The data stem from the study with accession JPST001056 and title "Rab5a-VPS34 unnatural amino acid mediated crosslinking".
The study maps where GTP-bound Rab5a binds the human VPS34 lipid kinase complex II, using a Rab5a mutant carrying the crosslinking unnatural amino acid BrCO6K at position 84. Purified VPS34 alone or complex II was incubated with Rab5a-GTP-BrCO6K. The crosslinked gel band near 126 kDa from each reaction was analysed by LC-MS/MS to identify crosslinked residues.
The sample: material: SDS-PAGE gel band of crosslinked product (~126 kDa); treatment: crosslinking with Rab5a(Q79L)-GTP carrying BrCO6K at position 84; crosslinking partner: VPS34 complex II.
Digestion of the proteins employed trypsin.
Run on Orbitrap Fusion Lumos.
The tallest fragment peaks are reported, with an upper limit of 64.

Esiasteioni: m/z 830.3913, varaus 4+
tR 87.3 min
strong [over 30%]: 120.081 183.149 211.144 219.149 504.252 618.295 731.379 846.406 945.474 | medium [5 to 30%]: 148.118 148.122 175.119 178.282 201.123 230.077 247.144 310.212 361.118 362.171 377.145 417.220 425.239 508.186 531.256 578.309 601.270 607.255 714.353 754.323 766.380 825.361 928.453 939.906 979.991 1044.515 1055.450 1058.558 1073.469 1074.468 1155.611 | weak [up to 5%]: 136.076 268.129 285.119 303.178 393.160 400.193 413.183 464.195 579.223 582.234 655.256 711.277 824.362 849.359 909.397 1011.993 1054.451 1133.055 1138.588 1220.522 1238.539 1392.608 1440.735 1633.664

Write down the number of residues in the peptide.
The peptide has 29 residues.

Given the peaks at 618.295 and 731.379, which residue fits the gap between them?
The separation is 113.084, consistent with leucine or isoleucine (L/I) at residue mass 113.084.

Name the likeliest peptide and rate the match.
1. FVDGGMFATELEYM(+15.99)RDPSTPLVDLNSNQR | 99%

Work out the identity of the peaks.
y1: 175.12
y2: 303.18
y3: 417.22
y4: 504.25
y5: 618.30
y6: 731.38
y7: 846.41
y8: 945.47
y9: 1058.56
y10: 1155.61
y10++: 578.31
y13: 1440.74
b2: 247.14
b3: 362.17
b6: 607.26
b7: 754.32
b8: 825.36
b10: 1055.45
b16++: 939.91
y3-NH3: 400.19
y5-NH3: 601.27
y6-NH3: 714.35
y8-NH3: 928.45
y10-NH3: 1138.59
b19-H2O++: 1073.47
a2: 219.15
PL-CO internal: 183.15
PL internal: 211.14
DGG internal: 230.08
PLV internal: 310.21
DGGM internal: 361.12
GGMF internal: 393.16
PLVD internal: 425.24
YM(+15.99)RD internal: 582.23
immonium F: 120.08
immonium Y: 136.08